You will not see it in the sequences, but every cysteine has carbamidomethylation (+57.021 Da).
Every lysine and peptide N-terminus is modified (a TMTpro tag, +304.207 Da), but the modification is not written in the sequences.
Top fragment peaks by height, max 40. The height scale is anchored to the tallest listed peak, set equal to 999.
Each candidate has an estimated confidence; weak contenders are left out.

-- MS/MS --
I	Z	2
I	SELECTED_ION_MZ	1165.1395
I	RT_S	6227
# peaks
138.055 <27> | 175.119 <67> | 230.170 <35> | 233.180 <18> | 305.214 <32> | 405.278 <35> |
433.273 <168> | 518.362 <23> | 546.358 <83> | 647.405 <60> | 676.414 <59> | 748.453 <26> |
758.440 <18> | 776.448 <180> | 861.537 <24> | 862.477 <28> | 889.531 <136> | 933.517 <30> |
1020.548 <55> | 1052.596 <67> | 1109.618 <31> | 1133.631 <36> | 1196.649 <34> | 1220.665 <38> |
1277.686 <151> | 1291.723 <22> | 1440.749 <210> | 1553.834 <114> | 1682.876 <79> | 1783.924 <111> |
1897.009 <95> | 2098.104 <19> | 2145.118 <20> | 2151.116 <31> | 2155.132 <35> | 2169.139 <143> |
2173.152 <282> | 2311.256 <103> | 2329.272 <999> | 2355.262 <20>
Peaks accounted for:
ion	m/z
y1	175.119
y5	676.414
y7	862.477
y8	933.517
y9	1020.548
y10	1133.631
y11	1220.665
y12	1277.686
y13	1440.749
y14	1553.834
y15	1682.876
y16	1783.924
y17	1897.009
b1	433.273
b2	546.358
b3	647.405
b4	776.448
b5	889.531
b6	1052.596
b7	1109.618
b8	1196.649
b4-H2O	758.440
b9-H2O	1291.723
a1	405.278
a2	518.362
a4	748.453
a5	861.537
parent	2329.272
cleaved tag	305.214
Matches:
  QLTEIYGSLSAGEFQLIR (confidence 99%)
PTMs: only the fixed ones | Elemental formula: C99[13C]7H170N24[15N]2O32 | Monoisotopic mass: 2328.2650 Da | Precursor mass error: -0.2 ppm | Share of listed intensity explained: 80% | Bond coverage: 13 of 17 | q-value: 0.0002 | Order not shown by the fragments: G12-E13, F14-I17

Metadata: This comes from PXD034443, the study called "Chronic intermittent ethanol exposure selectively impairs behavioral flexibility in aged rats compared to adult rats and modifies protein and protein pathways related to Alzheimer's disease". The biological material was derived from Rattus norvegicus. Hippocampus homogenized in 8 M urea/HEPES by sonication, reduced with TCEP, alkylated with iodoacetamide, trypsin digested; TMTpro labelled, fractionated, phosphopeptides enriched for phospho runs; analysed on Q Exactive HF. The peptides come from proteins digested with trypsin. Spectrometer: Q Exactive HF.